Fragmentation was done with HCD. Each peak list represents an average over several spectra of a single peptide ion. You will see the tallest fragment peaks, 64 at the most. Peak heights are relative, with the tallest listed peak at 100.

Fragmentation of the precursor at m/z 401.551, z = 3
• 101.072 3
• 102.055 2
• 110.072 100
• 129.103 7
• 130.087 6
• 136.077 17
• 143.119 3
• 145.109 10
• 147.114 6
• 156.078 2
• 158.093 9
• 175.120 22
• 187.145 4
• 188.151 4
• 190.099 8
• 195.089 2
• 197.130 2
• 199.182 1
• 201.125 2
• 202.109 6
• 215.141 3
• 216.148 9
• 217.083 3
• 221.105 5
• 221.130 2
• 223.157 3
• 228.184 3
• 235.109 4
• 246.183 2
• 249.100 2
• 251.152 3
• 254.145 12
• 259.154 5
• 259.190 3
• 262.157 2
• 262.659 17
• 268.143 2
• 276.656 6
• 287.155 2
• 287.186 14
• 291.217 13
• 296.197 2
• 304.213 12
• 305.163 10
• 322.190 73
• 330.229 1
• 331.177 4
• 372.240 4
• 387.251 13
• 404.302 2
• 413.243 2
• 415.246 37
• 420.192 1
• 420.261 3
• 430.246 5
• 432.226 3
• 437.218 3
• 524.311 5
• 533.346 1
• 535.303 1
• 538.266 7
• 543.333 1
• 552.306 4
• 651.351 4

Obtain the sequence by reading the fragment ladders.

A precursor at m/z 401.551 with charge 3+ means a neutral mass of 1201.631 Da.

Reading from the C-terminal end, the y series starts at water plus a proton (19.018):
y1 175.120: +156.102 = R
y2 322.190: +147.070 = F
y3 437.218: +115.028 = D
y4 538.266: +101.048 = T
y5 651.351: +113.085 = L/I
Between the last y ion and the whole peptide (MH+): 551.29 = a gap, left open

b series (read from the N-terminus; start 1.007, a proton):
b1 216.148: +215.141 = A with the terminal +144.10
b2 287.186: +71.038 = A
b3 415.246: +128.060 = Q
b4 552.306: +137.060 = H

Record: peptide (+144.10)-AAQHLTDFR, matched; mass 1201.633 Da, calculated. Note that the steps do not separate L from I.

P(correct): 0.99
What each peak is: imm. Q = 101.072, imm. H = 110.072, tag ion = 145.109, y1-NH3 = 158.093, y1 = 175.120, int LT-CO = 187.145, a1 = 188.151, int LT-H2O = 197.130, int LT = 215.141, b1 = 216.148, int TD = 217.083, int HL-CO = 223.157, int HL = 251.152, a2 = 259.190, b4-NH3++ = 268.143, b4++ = 276.656, b2 = 287.186, y2-NH3 = 305.163, y2 = 322.190, a3 = 387.251, b3 = 415.246, y3-NH3 = 420.192, y3 = 437.218, a4 = 524.311, y4 = 538.266, b4 = 552.306, y5 = 651.351